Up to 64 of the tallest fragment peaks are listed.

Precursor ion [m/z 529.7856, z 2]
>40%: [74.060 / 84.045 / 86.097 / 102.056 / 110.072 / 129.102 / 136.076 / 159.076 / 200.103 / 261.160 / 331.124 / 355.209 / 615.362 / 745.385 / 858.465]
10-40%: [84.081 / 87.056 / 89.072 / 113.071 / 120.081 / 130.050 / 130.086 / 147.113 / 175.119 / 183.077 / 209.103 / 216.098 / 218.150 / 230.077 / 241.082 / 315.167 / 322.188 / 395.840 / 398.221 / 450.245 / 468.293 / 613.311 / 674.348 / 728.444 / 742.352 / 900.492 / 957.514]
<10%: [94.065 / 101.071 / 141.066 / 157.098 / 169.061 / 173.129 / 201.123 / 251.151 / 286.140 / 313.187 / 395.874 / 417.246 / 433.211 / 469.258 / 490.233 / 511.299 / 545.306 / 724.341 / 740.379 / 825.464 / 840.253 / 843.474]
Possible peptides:
1) TGGDIFIHAK: 99%
PTMs: none
Chemical formula: C48H75N13O14
Theoretical neutral mass: 1057.5556 Da
Share of listed intensity explained: 59%
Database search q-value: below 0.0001
Observed mass: 1057.557 Da
Order not shown by the fragments: none
Peak assignments:
imm(L/I): 86.10
a1: 74.06
y5: 615.36
y3: 355.21
b2: 159.08
b4: 331.12
internal IF: 261.16
imm(H): 110.07
y1-H2O: 129.10
y4: 468.29
y6: 728.44
imm(K-NH3): 84.08
y9: 957.51
y8: 900.49
internal HA: 209.10
internal IHA: 322.19
internal FIH: 398.22
y2: 218.15
y1: 147.11
b3: 216.10
imm(F): 120.08
internal GGD: 230.08
y1-NH3: 130.09
y7: 843.47
y2-NH3: 201.12
internal GDIF: 433.21
internal FIHA: 469.26
b2-H2O: 141.07
internal GDI: 286.14
internal IH: 251.15
y7-H2O: 825.46
internal IFIH: 511.30

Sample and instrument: Species sampled: Schistosoma mansoni. The protease used was trypsin.